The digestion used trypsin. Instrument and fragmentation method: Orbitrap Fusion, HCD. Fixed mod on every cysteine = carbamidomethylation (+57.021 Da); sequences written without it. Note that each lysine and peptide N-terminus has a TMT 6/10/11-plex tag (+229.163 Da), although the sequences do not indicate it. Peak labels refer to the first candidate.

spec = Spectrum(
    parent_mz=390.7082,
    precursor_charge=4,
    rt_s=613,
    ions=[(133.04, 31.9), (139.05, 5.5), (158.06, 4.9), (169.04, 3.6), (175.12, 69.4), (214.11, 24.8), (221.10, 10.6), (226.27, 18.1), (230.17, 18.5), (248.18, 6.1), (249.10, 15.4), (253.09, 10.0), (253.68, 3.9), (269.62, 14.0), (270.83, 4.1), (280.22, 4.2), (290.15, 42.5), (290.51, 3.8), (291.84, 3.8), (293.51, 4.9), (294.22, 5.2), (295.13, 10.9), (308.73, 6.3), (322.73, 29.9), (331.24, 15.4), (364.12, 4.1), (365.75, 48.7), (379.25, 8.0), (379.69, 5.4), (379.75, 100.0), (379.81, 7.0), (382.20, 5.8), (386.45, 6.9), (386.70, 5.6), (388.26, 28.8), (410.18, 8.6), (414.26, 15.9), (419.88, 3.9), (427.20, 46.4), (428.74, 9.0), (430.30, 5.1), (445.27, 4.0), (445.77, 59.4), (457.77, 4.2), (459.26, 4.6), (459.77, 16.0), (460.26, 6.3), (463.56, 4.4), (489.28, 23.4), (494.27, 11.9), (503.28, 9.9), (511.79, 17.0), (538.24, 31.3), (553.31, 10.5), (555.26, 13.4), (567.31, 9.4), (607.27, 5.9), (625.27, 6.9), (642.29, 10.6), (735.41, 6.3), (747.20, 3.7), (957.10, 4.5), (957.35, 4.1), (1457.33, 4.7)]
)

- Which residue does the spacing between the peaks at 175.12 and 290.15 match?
  The peaks are 115.03 apart, matching aspartate (D) with residue mass 115.03.

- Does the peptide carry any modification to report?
  Modifications to report: none.

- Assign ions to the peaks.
  y1 +R	175.12
y2 +D	290.15
y3 +H	427.20
y3^2	214.11
y4 +Q	555.26
y5 +S	642.29
b1^2 +K	294.22
b2^2 +G	322.73
b3^2 +N	379.75
b4^2 +C	459.77
b5^2 +S	503.28
b6^2 +Q	567.31
y3-17	410.18
y4-17	538.24
y4-17^2	269.62
y5-17	625.27
b5-18^2	494.27
precursor-17^4	386.45
internal HD	253.09
imm C(cam)	133.04
intact tag	230.17
precursor-17^4 isotope	386.70

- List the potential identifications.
  KGNCSQHDR (0.99)